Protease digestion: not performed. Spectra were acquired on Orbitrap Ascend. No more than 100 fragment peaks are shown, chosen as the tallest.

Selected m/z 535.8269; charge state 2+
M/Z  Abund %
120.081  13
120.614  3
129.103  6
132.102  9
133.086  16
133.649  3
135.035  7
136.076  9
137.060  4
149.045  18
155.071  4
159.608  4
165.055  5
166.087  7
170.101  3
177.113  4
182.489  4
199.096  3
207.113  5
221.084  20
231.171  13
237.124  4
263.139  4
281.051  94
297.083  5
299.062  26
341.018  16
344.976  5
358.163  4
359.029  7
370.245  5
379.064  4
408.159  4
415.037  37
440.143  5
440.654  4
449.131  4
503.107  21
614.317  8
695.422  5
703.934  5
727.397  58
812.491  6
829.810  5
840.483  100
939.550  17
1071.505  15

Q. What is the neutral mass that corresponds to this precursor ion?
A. With 1.00728 as the proton mass, (m/z − 1.00728) × 2 = 1069.639 Da.

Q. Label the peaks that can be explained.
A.
- 132.102: y1 +L
- 231.171: y2 +V
- 370.245: b3 +KQL
- 614.317: b5 +ED
- 727.397: b6 +I
- 840.483: b7 +L
- 939.550: b8 +V
- 812.491: a7
- 358.163: LED internal

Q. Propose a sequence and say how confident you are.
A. KQLEDILVL
Confidence in the match: secure
Close rivals: n/a

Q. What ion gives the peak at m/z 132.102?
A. m/z: 132.102 | Ion: y1 | Description: the last residue (L), charge 1+

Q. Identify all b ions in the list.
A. b3, b5, b6, b7 and b8.

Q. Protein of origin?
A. Microtubule-actin cross-linking factor 1, isoforms 6/7 (MACF1, O94854), residues 1573 to 1581.